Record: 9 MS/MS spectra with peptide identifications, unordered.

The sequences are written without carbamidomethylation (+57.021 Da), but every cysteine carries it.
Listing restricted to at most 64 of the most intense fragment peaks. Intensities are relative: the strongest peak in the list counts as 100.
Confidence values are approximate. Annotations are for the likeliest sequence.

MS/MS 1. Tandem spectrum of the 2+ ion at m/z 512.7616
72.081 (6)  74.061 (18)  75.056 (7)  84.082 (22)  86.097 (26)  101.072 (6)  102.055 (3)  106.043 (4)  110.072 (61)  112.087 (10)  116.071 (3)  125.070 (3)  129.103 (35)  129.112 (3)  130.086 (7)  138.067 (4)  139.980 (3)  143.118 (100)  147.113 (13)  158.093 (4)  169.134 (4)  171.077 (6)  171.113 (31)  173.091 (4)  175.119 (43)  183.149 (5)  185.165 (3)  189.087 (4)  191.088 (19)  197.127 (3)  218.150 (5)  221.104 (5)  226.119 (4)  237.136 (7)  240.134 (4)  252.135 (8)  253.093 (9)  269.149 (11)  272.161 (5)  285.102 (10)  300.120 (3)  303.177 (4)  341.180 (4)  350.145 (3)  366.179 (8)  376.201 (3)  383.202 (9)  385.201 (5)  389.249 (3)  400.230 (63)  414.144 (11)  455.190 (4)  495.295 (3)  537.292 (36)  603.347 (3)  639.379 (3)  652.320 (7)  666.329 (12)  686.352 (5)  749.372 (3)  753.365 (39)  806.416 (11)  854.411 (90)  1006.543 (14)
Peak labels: 175.119 y1 | 303.177 y2 | 400.230 y3 | 537.292 y4 | 269.149 y4++ | 666.329 y5 | 753.365 y6 | 854.411 y7 | 171.113 b2 | 272.161 b3 | 158.093 y1-NH3 | 383.202 y3-NH3 | 341.180 b4-H2O | 143.118 a2 | 171.077 TS-H2O internal | 189.087 TS internal | 226.119 PQ internal | 455.190 TSEH internal | 74.061 imm(T) | 86.097 imm(L/I) | 101.072 imm(Q) | 102.055 imm(E) | 110.072 imm(H) | 112.087 imm(R-NH3) | 129.112 imm(R)
Interpretation: GITSEHPQR 99%
Modifications: none; Calculated mass: 1023.5098 Da; Backbone bonds with an ion: 7 of 8; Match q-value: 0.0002; Protein: Serine/threonine-protein kinase PrkC (prkC2, A0ABY3Z262); Measured neutral mass: 1023.509 Da; Order not shown by the fragments: G1-I2

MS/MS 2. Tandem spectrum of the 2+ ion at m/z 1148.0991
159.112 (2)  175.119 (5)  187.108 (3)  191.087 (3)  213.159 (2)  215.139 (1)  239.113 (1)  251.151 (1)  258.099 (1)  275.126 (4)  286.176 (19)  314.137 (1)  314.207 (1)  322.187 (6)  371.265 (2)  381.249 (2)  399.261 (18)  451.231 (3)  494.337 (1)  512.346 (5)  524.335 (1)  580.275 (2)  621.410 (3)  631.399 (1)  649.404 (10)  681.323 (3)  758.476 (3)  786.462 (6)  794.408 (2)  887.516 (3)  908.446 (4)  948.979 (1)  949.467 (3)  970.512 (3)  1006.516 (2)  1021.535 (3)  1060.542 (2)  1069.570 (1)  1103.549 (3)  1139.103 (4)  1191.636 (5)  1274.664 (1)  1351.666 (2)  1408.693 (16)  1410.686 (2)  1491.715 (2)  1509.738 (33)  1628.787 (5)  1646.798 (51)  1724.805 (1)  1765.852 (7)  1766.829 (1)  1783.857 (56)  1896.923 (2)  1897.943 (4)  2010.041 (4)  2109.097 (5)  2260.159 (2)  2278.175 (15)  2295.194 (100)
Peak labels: 175.119 y1 | 322.187 y2 | 451.231 y3 | 580.275 y4 | 681.323 y5 | 794.408 y6 | 908.446 y7 | 1021.535 y8 | 1191.636 y10 | 1351.666 y11 | 1408.693 y12 | 1509.738 y13 | 1646.798 y14 | 1783.857 y15 | 1896.923 y16 | 948.979 y16++ | 2010.041 y17 | 2109.097 y18 | 187.108 b2 | 286.176 b3 | 399.261 b4 | 512.346 b5 | 649.404 b6 | 786.462 b7 | 887.516 b8 | 1274.664 b12 | 1491.715 y13-H2O | 1628.787 y14-H2O | 1765.852 y15-H2O | 1766.829 y15-NH3 | 381.249 b4-H2O | 494.337 b5-H2O | 631.399 b6-H2O | 159.112 a2 | 371.265 a4 | 621.410 a6 | 1139.103 precursor-H2O++ | 2295.194 precursor | 213.159 VL internal | 215.139 LT internal | 239.113 HT internal | 251.151 IH internal | 275.126 HH internal | 1897.943 y16 M+1
Interpretation: SVVLIHHTGCGLLNLTEEFR 99%
Modifications: only the fixed ones; Calculated mass: 2294.1841 Da; Backbone bonds with an ion: 17 of 19; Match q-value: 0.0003; Protein: carbonic anhydrase (mtcA1, A0ABY3Z9C0); Measured neutral mass: 2294.184 Da; Order not shown by the fragments: S1-V2, G11-L12

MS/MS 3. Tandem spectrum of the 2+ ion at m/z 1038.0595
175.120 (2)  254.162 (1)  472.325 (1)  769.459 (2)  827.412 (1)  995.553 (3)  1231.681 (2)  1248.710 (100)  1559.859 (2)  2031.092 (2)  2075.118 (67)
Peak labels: 175.120 y1 | 472.325 y4 | 769.459 y7 | 995.553 y9 | 1248.710 y11 | 1559.859 y14 | 827.412 b8 | 1231.681 y11-NH3 | 2075.118 precursor | 254.162 PR internal
Interpretation: TALTEVPDPRPEPAEVVVR 90%
Modifications: none; Calculated mass: 2074.1059 Da; Backbone bonds with an ion: 6 of 18; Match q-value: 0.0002; Protein: 2-deoxy-scyllo-inosamine dehydrogenase (tdh, A0ABY3Z938); Measured neutral mass: 2074.104 Da; Order not shown by the fragments: T1-E5, V6-D8, P9-R10, P11-E12, P13-E15

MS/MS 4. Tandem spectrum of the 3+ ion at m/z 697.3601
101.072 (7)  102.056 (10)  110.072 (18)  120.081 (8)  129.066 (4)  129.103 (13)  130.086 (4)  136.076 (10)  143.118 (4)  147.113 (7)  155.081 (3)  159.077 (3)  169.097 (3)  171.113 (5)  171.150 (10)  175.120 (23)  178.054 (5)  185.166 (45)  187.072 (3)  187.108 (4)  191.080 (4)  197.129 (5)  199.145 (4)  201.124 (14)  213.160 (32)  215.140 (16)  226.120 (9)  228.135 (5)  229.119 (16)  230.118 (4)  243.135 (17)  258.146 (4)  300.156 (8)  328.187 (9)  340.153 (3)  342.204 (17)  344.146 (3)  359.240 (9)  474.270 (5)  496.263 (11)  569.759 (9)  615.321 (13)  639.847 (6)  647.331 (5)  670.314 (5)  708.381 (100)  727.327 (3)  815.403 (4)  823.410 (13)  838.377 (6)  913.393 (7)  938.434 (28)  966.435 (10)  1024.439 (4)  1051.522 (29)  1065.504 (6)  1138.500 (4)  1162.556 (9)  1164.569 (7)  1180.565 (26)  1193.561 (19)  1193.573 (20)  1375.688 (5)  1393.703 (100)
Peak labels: 175.120 y1 | 615.321 y6 | 815.403 y8 | 1193.561 y12 | 243.135 b2 | 300.156 b3 | 215.140 a2 | 101.072 imm(Q) | 102.056 imm(E) | 110.072 imm(H)
Interpretation: IEGLGVSVAAPGSHAEPGGTQR 90%
Modifications: none; Calculated mass: 2089.0552 Da; Backbone bonds with an ion: 6 of 21; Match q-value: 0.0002; Protein: Styrene monooxygenase StyA (styA1, A0ABY3YZ84); Measured neutral mass: 2089.058 Da; Order not shown by the fragments: I1-E2, L4-A10, P11-H14, A15-E16, P17-Q21

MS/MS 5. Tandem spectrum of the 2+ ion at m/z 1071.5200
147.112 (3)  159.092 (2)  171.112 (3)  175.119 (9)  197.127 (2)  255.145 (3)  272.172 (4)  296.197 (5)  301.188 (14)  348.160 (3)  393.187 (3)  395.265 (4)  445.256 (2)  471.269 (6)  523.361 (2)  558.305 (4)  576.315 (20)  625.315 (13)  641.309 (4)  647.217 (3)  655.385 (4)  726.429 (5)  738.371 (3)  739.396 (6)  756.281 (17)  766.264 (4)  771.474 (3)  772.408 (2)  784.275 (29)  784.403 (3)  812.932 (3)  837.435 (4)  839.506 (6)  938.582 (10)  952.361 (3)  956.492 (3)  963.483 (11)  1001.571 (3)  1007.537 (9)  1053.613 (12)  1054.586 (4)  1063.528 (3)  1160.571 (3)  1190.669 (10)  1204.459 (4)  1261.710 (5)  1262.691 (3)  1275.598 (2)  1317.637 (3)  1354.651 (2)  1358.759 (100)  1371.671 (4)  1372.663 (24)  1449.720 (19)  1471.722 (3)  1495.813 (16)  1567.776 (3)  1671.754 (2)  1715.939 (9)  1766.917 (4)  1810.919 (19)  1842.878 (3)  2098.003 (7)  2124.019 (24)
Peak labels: 175.119 y1 | 272.172 y2 | 471.269 y5 | 655.385 y7 | 726.429 y8 | 839.506 y9 | 938.582 y10 | 1053.613 y11 | 1190.669 y12 | 1261.710 y13 | 1358.759 y14 | 1495.813 y15 | 812.932 y16++ | 1810.919 y18 | 963.483 y19++ | 647.217 b6 | 784.275 b7 | 952.361 b9 | 1204.459 b11 | 1671.754 b16 | 255.145 y2-NH3 | 739.396 y15-H2O++ | 766.264 b7-H2O | 756.281 a7 | 171.112 IG internal
Interpretation: TDDGEEHPAHDVLAAIGAAPR 90%
Modifications: none; Calculated mass: 2141.0138 Da; Backbone bonds with an ion: 15 of 20; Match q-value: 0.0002; Protein: Rhodocoxin reductase (thcD1, A0ABY3Z934); Measured neutral mass: 2141.025 Da; Order not shown by the fragments: T1-D2, G4-E5, A15-I16, G17-A19

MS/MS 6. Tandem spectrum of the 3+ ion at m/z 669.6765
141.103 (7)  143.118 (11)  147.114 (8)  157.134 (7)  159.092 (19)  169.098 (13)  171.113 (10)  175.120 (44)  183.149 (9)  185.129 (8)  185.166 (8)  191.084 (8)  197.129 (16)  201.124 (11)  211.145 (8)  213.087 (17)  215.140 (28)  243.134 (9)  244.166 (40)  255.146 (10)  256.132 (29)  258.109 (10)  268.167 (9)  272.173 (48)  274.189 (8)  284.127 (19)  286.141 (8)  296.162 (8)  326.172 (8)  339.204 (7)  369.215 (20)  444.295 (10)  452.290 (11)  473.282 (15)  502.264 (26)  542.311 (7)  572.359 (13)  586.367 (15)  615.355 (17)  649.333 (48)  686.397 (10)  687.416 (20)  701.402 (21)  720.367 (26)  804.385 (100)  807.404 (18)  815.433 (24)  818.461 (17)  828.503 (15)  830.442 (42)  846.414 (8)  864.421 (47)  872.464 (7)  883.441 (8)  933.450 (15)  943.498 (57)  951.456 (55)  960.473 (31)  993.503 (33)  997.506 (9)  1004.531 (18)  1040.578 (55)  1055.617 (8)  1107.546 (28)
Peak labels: 175.120 y1 | 272.173 y2 | 502.264 y4 | 649.333 y5 | 720.367 y6 | 807.404 y7 | 864.421 y8 | 951.456 y9 | 169.098 b2 | 339.204 b4 | 452.290 b5 | 615.355 b6 | 686.397 b7 | 815.433 b8 | 943.498 b9 | 255.146 y2-NH3 | 846.414 y8-H2O | 933.450 y9-H2O | 141.103 a2 | 268.167 PLG internal
Interpretation: APLGLYAEQLSGSAFTEPR 99%
Modifications: none; Calculated mass: 2006.0109 Da; Backbone bonds with an ion: 15 of 18; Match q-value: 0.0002; Protein: Homogentisate 1,2-dioxygenase (hmgA, A0ABY3ZBT3); Measured neutral mass: 2006.008 Da; Order not shown by the fragments: A1-P2, L3-G4, T16-E17

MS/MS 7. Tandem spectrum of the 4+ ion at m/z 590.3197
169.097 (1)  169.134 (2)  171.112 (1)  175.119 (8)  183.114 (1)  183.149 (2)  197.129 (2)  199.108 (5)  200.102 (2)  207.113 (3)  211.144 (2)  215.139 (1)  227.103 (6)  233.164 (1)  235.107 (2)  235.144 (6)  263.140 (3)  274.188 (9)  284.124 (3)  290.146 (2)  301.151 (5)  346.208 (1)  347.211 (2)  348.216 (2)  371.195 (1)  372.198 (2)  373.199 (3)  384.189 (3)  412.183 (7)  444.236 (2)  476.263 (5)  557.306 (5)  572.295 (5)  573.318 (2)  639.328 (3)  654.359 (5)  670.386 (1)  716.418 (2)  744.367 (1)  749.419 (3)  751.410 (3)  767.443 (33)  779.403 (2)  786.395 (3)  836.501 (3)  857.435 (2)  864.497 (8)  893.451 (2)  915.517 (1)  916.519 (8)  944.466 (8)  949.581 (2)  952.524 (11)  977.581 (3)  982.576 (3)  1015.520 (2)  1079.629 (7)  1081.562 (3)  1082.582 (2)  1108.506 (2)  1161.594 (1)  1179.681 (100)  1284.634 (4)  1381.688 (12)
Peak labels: 175.119 y1 | 274.188 y2 | 779.403 y7 | 1284.634 y12 | 1381.688 y13 | 654.359 b6 | 751.410 b7 | 864.497 b8 | 977.581 b9 | 836.501 a8 | 949.581 a9
Interpretation: AERPSLPLLPPAEAHGYVADVR 90%
Modifications: none; Calculated mass: 2357.2492 Da; Backbone bonds with an ion: 8 of 21; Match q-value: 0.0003; Protein: Hercynine oxygenase (egtB, A0ABY3YUR8); Measured neutral mass: 2357.250 Da; Order not shown by the fragments: A1-L6, P11-H15, G16-D20

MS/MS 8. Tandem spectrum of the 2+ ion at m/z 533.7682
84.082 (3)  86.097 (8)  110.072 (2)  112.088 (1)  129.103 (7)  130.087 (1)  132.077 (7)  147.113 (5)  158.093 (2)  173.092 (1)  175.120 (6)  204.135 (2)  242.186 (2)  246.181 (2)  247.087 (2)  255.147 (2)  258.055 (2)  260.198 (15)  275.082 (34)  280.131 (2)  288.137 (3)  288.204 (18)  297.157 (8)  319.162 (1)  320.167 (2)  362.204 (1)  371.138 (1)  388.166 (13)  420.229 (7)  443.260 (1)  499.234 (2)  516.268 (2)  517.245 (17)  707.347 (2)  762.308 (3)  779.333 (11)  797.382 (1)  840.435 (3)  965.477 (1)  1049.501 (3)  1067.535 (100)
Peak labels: 175.120 y1 | 288.204 y2 | 320.167 b2 | 779.333 b6 | 158.093 y1-NH3 | 762.308 b6-NH3 | 86.097 imm(L/I) | 112.088 imm(R-NH3)
Interpretation: RYTENDLR 90%
Modifications: none; Calculated mass: 1065.5203 Da; Backbone bonds with an ion: 3 of 7; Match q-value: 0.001; Protein: DUF2017 domain-containing protein (SRIMR7_25680, A0ABY3Z605); Measured neutral mass: 1065.522 Da; Order not shown by the fragments: R1-Y2, T3-D6

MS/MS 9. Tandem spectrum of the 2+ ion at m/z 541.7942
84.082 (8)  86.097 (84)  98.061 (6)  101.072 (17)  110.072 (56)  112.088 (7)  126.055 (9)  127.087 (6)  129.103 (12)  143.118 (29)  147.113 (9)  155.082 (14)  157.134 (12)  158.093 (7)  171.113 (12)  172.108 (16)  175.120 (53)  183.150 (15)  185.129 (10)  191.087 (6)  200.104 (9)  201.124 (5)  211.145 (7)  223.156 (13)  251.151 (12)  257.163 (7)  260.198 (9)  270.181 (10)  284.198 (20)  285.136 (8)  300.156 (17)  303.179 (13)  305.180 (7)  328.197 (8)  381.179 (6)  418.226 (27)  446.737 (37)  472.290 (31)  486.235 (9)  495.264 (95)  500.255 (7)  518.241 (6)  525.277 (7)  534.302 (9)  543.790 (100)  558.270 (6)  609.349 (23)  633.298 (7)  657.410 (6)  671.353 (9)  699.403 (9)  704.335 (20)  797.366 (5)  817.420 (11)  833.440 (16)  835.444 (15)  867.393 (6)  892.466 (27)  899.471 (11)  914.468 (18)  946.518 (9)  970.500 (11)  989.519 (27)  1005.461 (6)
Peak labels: 147.113 y1 | 486.235 y4 | 185.129 b2 | 300.156 b3 | 129.103 y1-H2O | 157.134 a2 | 84.082 imm(K-NH3) | 86.097 imm(L/I) | 110.072 imm(H)
Interpretation: IADLLASHDK 90%
Modifications: none; Calculated mass: 1081.5768 Da; Backbone bonds with an ion: 4 of 9; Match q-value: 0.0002; Protein: Cystathionine gamma-synthase (metB1, A0ABY3YZB0); Measured neutral mass: 1081.574 Da; Order not shown by the fragments: I1-A2, L4-A6, S7-D9

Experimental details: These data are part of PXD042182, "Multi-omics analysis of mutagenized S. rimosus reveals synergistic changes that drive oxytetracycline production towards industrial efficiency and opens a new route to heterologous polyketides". In terms of species, the sample is from Streptomyces rimosus subsp. rimosus. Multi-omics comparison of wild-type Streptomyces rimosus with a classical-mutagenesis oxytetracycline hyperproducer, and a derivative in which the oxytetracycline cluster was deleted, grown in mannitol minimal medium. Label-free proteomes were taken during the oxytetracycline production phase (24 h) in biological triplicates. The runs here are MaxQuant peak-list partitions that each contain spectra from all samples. Proteolysis: trypsin. Instrument used: Q Exactive HF. These are deconvoluted peaks, so an ion of higher charge, the precursor included, can appear at its 1+ m/z.